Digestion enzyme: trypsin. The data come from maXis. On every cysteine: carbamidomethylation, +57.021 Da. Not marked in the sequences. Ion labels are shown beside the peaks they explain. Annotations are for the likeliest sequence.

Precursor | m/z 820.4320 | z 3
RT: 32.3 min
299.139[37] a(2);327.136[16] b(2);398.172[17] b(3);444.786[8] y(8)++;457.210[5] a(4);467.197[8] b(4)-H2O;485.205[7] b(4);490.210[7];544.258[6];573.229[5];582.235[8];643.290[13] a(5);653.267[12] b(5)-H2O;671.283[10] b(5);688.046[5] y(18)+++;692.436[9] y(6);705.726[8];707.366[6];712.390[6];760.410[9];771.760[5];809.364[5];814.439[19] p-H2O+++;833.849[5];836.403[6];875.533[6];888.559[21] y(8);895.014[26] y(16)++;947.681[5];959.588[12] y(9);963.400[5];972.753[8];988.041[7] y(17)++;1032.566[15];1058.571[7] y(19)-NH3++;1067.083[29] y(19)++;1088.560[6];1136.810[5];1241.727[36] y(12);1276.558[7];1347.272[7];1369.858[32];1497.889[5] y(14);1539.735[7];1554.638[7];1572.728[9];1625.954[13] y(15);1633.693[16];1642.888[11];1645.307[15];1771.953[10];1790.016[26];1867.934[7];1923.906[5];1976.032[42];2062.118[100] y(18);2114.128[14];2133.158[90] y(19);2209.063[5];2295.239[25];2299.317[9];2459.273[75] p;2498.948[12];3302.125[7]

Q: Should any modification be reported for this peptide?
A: No.

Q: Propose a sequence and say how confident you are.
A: YYASWYQQKPGQAPVLVIYGK
Conf.: near certain
Next best: none found